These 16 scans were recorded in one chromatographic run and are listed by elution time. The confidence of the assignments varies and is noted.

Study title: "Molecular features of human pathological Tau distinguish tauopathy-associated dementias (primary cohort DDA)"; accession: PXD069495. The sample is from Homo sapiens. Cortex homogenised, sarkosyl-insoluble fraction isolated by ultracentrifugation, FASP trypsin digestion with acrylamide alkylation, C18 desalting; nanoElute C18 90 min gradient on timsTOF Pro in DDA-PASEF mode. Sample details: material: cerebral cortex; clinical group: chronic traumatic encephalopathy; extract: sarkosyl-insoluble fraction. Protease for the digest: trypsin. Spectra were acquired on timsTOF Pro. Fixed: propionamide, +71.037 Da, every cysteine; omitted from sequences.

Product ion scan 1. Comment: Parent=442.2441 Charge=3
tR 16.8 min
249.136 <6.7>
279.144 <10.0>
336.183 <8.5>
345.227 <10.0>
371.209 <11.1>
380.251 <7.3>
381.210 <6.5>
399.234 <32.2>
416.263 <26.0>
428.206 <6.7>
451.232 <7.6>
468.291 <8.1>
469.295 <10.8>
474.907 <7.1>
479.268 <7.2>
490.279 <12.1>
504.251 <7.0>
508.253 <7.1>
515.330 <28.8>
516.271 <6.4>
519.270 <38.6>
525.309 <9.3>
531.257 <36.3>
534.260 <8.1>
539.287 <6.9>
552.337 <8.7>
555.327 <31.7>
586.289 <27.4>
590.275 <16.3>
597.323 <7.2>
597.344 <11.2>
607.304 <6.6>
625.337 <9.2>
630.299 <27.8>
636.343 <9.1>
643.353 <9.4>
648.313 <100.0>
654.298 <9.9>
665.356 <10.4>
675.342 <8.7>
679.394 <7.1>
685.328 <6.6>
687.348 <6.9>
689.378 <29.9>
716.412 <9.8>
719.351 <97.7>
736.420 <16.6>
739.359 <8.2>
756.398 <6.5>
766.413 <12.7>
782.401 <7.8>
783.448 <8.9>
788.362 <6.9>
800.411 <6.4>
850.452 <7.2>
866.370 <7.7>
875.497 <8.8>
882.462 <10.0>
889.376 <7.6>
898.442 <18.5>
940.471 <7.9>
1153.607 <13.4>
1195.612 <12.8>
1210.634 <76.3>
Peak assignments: 416.26 -> y3; 515.33 -> y4; 689.38 -> y5; 636.34 -> b5; 519.27 -> b8(2+); 399.23 -> y3-NH3; 800.41 -> y6-NH3; 249.14 -> b2-NH3; 490.28 -> b4-H2O
Suggested sequence: KHLEQCVQLR
Match confidence: 0.90
Elemental formula: C56H97N19O16S
Protein match: Triple functional domain protein (TRIO, O75962)
Protein's organism: Homo sapiens

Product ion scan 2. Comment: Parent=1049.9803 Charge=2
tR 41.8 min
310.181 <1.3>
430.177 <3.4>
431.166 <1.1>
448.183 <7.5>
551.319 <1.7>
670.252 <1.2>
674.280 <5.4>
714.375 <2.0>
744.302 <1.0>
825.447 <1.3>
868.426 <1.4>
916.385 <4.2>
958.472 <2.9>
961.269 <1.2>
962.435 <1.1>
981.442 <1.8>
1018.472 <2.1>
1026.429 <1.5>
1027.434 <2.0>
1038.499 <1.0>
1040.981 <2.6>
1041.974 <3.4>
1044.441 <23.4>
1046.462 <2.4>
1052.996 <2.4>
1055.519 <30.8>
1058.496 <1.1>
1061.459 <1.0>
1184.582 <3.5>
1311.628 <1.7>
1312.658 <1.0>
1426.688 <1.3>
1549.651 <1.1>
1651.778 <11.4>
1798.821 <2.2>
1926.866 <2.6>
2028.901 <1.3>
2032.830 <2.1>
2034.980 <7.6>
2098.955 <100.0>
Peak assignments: 310.18 -> y2; 551.32 -> y4; 714.38 -> y5; 958.47 -> y7; 1055.52 -> y8; 1311.63 -> y11; 1651.78 -> y15; 1798.82 -> y16; 1926.87 -> y17; 448.18 -> b4; 674.28 -> b6; 916.39 -> b9; 1044.44 -> b11; 1038.50 -> y8-NH3; 430.18 -> b4-H2O; 431.17 -> b4-NH3; 1026.43 -> b11-H2O; 1027.43 -> b11-NH3; 1040.98 -> precursor-H2O(2+); 2098.96 -> precursor
Suggested sequence: ATQM[Oxidation]PEGGQGAPPM[Oxidation]YQLYK
Match confidence: 0.99
Elemental formula: C91H139N23O30S2
Protein match: DNA-dependent protein kinase catalytic subunit (PRKDC, P78527)
Protein's organism: Homo sapiens

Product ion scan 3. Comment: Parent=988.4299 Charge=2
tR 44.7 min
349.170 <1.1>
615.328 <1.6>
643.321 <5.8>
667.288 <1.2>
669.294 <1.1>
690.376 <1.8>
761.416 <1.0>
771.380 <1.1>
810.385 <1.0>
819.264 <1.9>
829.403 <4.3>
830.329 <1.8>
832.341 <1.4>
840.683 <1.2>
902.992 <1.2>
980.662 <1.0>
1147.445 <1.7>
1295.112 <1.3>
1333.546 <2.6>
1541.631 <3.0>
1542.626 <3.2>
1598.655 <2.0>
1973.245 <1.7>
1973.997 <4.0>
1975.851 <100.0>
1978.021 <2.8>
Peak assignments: 349.17 -> y3; 830.33 -> y7; 1147.45 -> y10; 1333.55 -> y11; 1541.63 -> y13; 1598.66 -> y14; 643.32 -> b6; 829.40 -> b7; 615.33 -> a6; 1975.85 -> precursor; 1542.63 -> y13 M+1
Suggested sequence: YTIGHAWTTDYGCSDSK
Match confidence: 0.90
Elemental formula: C86H122N22O30S
Protein match: Prolyl endopeptidase (PREP, P48147)
Protein's organism: Homo sapiens

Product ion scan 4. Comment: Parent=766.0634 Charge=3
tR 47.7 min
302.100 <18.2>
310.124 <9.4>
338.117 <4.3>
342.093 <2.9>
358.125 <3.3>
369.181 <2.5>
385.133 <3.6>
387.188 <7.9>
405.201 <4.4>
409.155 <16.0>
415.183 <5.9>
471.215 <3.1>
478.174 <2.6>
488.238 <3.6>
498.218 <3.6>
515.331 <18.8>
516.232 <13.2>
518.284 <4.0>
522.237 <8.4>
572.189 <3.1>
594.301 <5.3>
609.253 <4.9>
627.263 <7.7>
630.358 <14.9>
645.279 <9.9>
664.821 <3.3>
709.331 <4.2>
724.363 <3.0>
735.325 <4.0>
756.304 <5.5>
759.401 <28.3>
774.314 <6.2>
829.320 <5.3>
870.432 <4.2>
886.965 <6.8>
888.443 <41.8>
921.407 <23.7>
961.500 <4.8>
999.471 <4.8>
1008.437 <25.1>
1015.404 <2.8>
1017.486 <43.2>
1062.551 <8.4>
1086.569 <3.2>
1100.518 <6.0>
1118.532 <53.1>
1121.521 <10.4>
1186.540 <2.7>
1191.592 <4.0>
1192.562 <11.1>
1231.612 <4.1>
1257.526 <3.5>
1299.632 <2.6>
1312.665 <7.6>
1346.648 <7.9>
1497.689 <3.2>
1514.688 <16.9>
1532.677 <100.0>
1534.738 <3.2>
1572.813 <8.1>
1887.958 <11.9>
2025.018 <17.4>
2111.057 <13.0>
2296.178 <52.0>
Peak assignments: 1086.57 -> y10; 1312.67 -> y12; 1572.81 -> y14; 886.97 -> y16(2+); 1887.96 -> y17; 2025.02 -> y18; 724.36 -> b7; 2296.18 -> precursor
Suggested sequence: ALSHDSIFIPESGQDATRPVR
Match confidence: 0.90
Elemental formula: C99H158N30O33
Protein match: CRACD-like protein (CRACDL, Q6NV74)
Protein's organism: Homo sapiens

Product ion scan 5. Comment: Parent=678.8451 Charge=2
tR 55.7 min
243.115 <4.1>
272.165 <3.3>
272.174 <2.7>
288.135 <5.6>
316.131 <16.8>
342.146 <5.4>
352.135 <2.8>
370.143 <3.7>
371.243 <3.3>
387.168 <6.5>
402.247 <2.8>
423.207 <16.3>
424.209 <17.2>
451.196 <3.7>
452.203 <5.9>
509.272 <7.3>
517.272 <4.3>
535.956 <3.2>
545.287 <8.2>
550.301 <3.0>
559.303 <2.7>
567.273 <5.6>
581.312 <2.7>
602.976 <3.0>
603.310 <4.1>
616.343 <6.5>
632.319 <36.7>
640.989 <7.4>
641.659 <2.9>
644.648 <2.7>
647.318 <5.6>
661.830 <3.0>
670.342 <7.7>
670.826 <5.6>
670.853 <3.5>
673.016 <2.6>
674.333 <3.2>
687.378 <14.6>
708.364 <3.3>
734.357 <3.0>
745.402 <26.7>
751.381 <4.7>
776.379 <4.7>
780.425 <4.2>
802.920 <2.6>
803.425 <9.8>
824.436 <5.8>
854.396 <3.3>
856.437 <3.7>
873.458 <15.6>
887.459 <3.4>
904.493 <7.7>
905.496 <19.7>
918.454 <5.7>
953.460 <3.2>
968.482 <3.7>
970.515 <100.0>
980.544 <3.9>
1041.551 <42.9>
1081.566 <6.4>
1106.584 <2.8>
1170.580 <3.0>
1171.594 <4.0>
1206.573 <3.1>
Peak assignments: 272.17 -> y2; 371.24 -> y3; 545.29 -> y4; 632.32 -> y5; 745.40 -> y6; 873.46 -> y7; 970.52 -> y8; 1041.55 -> y9; 1170.58 -> y10; 316.13 -> b2; 387.17 -> b3; 856.44 -> y7-NH3; 288.14 -> a2
Suggested sequence: WEAPQISCVPR
Match confidence: 0.99
Elemental formula: C60H93N17O17S
Protein match: Brevican core protein (BCAN, Q96GW7)
Protein's organism: Homo sapiens

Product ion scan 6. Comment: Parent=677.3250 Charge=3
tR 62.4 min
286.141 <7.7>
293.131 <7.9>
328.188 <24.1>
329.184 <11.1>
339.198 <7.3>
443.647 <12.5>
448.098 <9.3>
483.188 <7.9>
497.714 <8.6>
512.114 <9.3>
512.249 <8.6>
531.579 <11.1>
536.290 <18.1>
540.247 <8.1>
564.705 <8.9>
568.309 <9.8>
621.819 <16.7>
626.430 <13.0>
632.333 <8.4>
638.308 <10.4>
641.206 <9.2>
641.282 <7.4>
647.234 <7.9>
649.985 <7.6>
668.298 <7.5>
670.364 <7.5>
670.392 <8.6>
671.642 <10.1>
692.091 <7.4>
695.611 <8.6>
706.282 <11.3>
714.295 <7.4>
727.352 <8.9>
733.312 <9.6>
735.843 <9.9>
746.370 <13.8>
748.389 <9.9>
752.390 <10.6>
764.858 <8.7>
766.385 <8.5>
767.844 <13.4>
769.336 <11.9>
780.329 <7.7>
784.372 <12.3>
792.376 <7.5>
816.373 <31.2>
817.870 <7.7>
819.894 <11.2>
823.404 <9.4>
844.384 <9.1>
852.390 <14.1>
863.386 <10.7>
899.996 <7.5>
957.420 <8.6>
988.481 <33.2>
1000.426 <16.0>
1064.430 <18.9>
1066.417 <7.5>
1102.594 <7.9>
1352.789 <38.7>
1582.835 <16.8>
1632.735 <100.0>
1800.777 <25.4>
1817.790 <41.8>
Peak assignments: 483.19 -> y7(2+); 1064.43 -> y8; 767.84 -> y14(2+); 816.37 -> y15(2+); 1817.79 -> y17; 328.19 -> b3; 735.84 -> y14-CH4SO(2+); 784.37 -> y15-CH4SO(2+); 1800.78 -> y17-NH3; 957.42 -> y18-NH3(2+); 671.64 -> precursor-NH3(3+)
Suggested sequence: VLDAPGGGSVLVM[Oxidation]EHMDMR
Match confidence: 0.45
Also possible: VLDAPGGGSVLVMEHM[Oxidation]DMR, 0.30; VLDAPGGGSVLVMEHMDM[Oxidation]R, 0.15
Same sequence; the site is what is uncertain.
Protein match: Ketosamine-3-kinase (FN3KRP, Q9HA64)
Protein's organism: Homo sapiens

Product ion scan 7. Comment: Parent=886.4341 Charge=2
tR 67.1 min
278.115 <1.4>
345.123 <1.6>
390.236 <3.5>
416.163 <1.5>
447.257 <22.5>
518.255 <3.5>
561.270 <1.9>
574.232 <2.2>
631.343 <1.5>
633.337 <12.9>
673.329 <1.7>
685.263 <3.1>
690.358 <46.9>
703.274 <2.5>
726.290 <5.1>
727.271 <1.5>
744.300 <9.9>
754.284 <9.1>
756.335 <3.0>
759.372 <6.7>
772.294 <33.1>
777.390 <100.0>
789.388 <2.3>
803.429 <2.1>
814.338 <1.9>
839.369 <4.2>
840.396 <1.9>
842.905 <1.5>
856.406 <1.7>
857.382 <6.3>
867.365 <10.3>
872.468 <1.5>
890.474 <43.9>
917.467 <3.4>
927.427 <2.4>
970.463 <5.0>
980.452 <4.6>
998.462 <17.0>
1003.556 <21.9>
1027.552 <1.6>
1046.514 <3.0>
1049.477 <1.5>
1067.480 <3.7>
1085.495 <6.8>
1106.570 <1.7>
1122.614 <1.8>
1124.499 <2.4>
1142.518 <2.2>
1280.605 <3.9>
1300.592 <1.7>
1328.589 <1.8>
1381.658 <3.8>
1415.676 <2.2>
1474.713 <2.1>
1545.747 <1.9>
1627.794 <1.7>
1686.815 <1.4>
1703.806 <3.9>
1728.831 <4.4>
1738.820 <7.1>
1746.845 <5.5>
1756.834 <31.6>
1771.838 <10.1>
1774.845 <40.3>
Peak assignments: 518.26 -> y4; 631.34 -> y5; 803.43 -> y7; 917.47 -> y8; 1046.51 -> y9; 1280.61 -> y11; 1381.66 -> y12; 278.12 -> b3; 561.27 -> b6-H2O; 1124.50 -> b11-NH3
Suggested sequence: YGGITSFENTAIEVDR
Match confidence: 0.90
Elemental formula: C77H118N20O28
Protein match: Sodium-dependent proline transporter (SLC6A7, Q99884)
Protein's organism: Homo sapiens

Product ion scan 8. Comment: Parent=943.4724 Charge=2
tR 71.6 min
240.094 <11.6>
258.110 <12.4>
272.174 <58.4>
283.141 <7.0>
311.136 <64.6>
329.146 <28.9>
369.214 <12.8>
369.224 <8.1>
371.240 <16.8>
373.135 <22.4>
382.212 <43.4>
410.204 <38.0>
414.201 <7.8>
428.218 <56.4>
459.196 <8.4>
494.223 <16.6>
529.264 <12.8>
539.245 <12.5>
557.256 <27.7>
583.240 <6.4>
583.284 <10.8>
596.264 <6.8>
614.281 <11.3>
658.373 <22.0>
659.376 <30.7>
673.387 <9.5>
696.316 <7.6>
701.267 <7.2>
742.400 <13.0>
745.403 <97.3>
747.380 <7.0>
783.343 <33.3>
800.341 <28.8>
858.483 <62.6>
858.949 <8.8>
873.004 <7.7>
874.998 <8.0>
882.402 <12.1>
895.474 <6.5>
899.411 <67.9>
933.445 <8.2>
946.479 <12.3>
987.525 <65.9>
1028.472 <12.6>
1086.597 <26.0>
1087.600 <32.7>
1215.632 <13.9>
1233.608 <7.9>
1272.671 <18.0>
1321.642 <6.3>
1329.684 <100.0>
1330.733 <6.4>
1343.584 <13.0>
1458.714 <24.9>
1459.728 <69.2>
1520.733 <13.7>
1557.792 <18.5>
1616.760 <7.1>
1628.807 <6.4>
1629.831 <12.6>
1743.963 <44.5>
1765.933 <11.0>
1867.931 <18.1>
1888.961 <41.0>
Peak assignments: 272.17 -> y2; 371.24 -> y3; 658.37 -> y5; 745.40 -> y6; 858.48 -> y7; 987.53 -> y8; 1086.60 -> y9; 1215.63 -> y10; 1272.67 -> y11; 1329.68 -> y12; 1458.71 -> y13; 1557.79 -> y14; 1628.81 -> y15; 258.11 -> b2; 329.15 -> b3; 428.22 -> b4; 557.26 -> b5; 614.28 -> b6; 800.34 -> b8; 899.41 -> b9; 1028.47 -> b10; 240.09 -> b2-H2O; 311.14 -> b3-H2O; 410.20 -> b4-H2O; 539.25 -> b5-H2O; 596.26 -> b6-H2O; 529.26 -> a5; 373.14 -> int(EGGE); 1087.60 -> y9 M+1
Suggested sequence: EQAVEGGEVELSCLVPR
Match confidence: 0.99
Elemental formula: C79H132N22O29S
Protein match: Cell adhesion molecule 4 (CADM4, Q8NFZ8)
Protein's organism: Homo sapiens

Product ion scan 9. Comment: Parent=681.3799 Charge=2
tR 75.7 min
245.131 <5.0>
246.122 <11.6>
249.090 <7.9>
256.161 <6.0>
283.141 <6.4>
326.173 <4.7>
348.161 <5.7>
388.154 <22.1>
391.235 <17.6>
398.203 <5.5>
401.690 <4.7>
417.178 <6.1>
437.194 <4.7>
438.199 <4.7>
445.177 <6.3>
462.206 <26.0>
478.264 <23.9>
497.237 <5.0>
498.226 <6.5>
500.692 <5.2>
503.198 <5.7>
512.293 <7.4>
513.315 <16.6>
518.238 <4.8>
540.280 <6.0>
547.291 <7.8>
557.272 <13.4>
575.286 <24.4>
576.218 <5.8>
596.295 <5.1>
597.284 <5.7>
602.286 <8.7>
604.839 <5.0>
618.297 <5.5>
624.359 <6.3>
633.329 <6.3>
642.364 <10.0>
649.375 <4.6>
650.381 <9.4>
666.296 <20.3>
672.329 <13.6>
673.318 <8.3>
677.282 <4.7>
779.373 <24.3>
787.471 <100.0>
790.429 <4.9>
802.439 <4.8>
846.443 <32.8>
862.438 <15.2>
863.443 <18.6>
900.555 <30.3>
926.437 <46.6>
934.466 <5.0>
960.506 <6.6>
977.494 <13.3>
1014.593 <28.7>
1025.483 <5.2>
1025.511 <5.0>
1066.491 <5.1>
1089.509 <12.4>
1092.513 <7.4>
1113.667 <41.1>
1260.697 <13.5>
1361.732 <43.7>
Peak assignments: 391.24 -> y3; 478.26 -> y4; 787.47 -> y7; 900.56 -> y8; 1014.59 -> y9; 1113.67 -> y10; 1260.70 -> y11; 249.09 -> b2; 348.16 -> b3; 462.21 -> b4; 575.29 -> b5; 672.33 -> b6; 398.20 -> b4-CH4SO; 445.18 -> b4-NH3; 557.27 -> b5-H2O; 547.29 -> a5; 649.38 -> precursor-CH4SO(2+)
Suggested sequence: TM[Oxidation]VNLPVISPFK
Match confidence: 0.99
Elemental formula: C63H104N14O17S
Protein match: Inositol-trisphosphate 3-kinase A (ITPKA, P23677)
Protein's organism: Homo sapiens

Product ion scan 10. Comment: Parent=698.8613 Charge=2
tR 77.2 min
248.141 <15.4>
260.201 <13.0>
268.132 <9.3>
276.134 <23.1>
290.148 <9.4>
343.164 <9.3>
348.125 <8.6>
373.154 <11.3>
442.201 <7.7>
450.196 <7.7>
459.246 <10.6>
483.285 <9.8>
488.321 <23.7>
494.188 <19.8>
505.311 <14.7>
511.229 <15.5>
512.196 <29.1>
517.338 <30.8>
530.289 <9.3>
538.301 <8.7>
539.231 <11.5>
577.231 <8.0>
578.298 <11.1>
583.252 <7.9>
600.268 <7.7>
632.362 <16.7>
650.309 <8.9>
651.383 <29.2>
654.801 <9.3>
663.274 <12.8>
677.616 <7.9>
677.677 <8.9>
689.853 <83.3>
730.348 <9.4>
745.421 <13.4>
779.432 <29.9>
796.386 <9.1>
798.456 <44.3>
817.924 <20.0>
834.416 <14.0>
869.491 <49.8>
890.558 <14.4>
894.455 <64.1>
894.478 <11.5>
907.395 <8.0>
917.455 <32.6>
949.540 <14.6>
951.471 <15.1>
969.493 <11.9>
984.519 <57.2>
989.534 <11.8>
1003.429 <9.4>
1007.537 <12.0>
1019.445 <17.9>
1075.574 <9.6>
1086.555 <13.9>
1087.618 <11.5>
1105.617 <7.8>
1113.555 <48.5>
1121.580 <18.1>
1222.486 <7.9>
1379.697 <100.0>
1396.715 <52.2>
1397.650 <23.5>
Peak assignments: 260.20 -> y2; 517.34 -> y5; 632.36 -> y6; 779.43 -> y7; 894.46 -> y8; 1007.54 -> y9; 1121.58 -> y10; 276.13 -> b2; 989.53 -> y9-H2O; 373.15 -> b3-NH3; 600.27 -> b5-H2O; 248.14 -> a2; 689.85 -> precursor-H2O(2+); 1396.72 -> precursor; 343.16 -> int(NID)
Suggested sequence: QFNIDFDTGVLK
Match confidence: 0.99
Elemental formula: C64H97N15O20
Protein match: Protocadherin Fat 3 (FAT3, Q8TDW7)
Protein's organism: Homo sapiens

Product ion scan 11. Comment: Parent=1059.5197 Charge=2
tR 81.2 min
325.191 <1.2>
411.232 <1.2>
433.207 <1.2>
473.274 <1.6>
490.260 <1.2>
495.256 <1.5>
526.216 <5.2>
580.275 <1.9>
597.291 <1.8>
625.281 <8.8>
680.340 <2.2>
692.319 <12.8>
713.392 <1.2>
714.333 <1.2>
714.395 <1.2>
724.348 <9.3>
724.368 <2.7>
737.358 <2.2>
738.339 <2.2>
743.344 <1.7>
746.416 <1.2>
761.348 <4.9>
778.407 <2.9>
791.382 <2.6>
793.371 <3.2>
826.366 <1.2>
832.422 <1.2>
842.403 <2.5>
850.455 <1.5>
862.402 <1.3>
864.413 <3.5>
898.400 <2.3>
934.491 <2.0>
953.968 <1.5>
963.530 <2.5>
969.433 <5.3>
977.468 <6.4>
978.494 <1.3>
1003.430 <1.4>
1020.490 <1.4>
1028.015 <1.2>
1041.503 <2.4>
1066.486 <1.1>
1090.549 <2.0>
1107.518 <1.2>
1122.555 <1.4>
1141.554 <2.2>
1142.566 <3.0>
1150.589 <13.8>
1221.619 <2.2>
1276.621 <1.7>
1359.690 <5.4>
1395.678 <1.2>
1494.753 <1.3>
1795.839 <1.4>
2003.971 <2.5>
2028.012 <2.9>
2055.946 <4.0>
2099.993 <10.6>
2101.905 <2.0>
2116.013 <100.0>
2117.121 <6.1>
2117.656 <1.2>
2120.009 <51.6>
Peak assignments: 490.26 -> y4; 692.32 -> y6; 791.38 -> y7; 977.47 -> y8; 1090.55 -> y9; 1276.62 -> y10; 953.97 -> y16(2+); 2003.97 -> y17; 325.19 -> b3; 714.33 -> b7; 842.40 -> b8; 1141.55 -> b10; 495.26 -> b5-H2O; 1142.57 -> b10 M+1
Suggested sequence: NPLSTSNQWLWVSDDTVR
Match confidence: 0.90
Elemental formula: C93H140N26O31
Protein match: Ubiquitin carboxyl-terminal hydrolase 30 (USP30, Q70CQ3)
Protein's organism: Homo sapiens

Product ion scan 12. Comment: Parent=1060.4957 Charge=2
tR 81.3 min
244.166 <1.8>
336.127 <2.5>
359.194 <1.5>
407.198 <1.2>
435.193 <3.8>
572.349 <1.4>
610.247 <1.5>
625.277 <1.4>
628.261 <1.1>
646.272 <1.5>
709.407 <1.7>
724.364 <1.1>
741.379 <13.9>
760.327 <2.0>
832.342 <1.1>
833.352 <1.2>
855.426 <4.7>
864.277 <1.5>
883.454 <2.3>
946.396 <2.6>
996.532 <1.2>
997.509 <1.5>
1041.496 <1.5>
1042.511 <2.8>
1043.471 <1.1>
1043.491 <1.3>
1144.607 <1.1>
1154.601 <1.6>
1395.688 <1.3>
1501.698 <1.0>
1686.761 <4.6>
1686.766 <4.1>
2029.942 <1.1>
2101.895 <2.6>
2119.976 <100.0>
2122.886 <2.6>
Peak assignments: 572.35 -> y5; 709.41 -> y6; 883.45 -> y7; 996.53 -> y8; 864.28 -> b7; 2119.98 -> precursor
Suggested sequence: [Gln->pyro-Glu]-QEEDSYEIFICHANVIR
Match confidence: 0.90
Elemental formula: C93H138N24O31S
Protein match: Serine/threonine-protein phosphatase PGAM5, mitochondrial (PGAM5, Q96HS1)
Protein's organism: Homo sapiens

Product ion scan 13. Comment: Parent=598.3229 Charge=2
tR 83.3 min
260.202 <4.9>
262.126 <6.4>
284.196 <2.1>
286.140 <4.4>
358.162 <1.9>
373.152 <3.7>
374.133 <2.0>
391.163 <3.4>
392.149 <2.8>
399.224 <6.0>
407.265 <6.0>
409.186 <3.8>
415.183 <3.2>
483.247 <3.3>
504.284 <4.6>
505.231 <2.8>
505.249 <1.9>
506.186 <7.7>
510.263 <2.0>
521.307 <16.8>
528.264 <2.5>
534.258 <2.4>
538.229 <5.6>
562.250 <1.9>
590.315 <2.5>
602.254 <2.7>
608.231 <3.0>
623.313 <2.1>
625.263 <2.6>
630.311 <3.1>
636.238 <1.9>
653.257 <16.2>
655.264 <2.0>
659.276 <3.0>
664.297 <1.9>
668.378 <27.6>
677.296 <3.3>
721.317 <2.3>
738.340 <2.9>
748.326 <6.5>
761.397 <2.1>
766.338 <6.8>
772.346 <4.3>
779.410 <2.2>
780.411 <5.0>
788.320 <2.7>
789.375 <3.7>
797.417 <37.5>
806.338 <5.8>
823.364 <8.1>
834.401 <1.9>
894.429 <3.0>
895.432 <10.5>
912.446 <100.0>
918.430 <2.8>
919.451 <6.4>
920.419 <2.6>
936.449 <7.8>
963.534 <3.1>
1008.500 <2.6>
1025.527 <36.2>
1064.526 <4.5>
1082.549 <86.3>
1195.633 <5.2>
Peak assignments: 407.27 -> y3; 521.31 -> y4; 668.38 -> y5; 797.42 -> y6; 912.45 -> y7; 1025.53 -> y8; 1082.55 -> y9; 284.20 -> b3; 399.22 -> b4; 528.26 -> b5; 789.38 -> b7; 936.45 -> b8; 504.28 -> y4-NH3; 779.41 -> y6-H2O; 894.43 -> y7-H2O; 1008.50 -> y8-NH3; 772.35 -> b7-NH3; 918.43 -> b8-H2O; 1195.63 -> precursor; 286.14 -> int(GLD); 358.16 -> int(LDE); 373.15 -> int(EFN-H2O); 391.16 -> int(EFN); 409.19 -> int(FNF); 415.18 -> int(GLDE); 505.23 -> int(LDEF); 506.19 -> int(DEFN); 538.23 -> int(EFNF)
Suggested sequence: LGLDEFNFIK
Match confidence: 0.99
Elemental formula: C57H86N12O16
Protein match: Protein kinase C epsilon type (PRKCE, Q02156)
Protein's organism: Homo sapiens

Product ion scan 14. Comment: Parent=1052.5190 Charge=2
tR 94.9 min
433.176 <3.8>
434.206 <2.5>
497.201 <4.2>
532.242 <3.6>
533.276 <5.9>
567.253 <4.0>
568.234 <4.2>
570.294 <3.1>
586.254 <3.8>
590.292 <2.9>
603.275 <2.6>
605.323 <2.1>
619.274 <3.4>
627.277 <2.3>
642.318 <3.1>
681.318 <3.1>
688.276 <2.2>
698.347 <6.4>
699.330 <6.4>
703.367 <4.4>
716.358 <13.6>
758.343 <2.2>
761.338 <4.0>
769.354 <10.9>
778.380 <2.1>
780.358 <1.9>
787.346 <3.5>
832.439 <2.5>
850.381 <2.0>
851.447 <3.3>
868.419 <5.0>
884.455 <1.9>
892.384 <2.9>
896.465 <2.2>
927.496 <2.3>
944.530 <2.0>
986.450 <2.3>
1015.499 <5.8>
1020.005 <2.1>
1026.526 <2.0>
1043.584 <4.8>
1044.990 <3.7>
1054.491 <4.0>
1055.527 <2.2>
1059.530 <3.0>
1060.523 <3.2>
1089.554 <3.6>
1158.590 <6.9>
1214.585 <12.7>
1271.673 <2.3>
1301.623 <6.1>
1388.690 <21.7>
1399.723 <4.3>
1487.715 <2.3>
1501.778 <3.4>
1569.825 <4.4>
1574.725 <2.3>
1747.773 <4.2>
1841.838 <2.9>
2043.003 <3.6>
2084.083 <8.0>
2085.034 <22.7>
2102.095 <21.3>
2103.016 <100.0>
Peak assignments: 769.35 -> y6; 868.42 -> y7; 1015.50 -> y8; 1388.69 -> y11; 1501.78 -> y12; 532.24 -> b6; 603.28 -> b7; 716.36 -> b8; 1089.55 -> b11; 586.25 -> b7-NH3; 698.35 -> b8-H2O; 699.33 -> b8-NH3
Suggested sequence: QSGGTTALPLYFVGLYCDK
Match confidence: 0.90
Elemental formula: C96H146N22O29S
Protein match: Large ribosomal subunit protein mL44 (MRPL44, Q9H9J2)
Protein's organism: Homo sapiens

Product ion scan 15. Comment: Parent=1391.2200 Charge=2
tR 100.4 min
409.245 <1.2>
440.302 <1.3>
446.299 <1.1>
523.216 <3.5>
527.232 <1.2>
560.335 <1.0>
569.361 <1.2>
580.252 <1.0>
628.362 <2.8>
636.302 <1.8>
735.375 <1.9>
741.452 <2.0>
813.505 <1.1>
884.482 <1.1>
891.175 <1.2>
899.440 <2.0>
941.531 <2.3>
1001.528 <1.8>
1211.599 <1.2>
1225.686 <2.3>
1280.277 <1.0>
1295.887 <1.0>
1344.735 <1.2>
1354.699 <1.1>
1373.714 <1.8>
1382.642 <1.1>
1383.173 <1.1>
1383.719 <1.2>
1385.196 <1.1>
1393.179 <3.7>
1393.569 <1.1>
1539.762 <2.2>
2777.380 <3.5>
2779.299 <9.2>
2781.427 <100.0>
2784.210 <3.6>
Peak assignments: 523.22 -> y4; 636.30 -> y5; 735.38 -> y6; 1211.60 -> y10; 1539.76 -> y13; 628.36 -> b6; 741.45 -> b7; 941.53 -> b9; 1225.69 -> b12-NH3
Suggested sequence: VILSTNIAETSITINDVVYVIDSCK
Match confidence: 0.90
Elemental formula: C122H205N29O42S
Protein match: ATP-dependent RNA helicase A (DHX9, Q08211)
Protein's organism: Homo sapiens

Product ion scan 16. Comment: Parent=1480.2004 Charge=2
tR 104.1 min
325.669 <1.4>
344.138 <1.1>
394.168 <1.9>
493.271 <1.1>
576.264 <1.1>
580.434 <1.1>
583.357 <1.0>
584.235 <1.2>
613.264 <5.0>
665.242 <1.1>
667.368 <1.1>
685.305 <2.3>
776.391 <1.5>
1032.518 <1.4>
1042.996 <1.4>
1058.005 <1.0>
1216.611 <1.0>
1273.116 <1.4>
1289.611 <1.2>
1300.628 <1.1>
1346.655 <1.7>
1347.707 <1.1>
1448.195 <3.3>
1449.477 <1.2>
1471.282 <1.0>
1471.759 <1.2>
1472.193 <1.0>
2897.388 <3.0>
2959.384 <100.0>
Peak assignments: 1300.63 -> y24(2+); 613.26 -> b6; 1448.20 -> precursor-CH4SO(2+); 2959.38 -> precursor
Suggested sequence: M[Oxidation]PDGPVALEESYSAVM[Oxidation]GIVSEVEQYVK
Match confidence: 0.60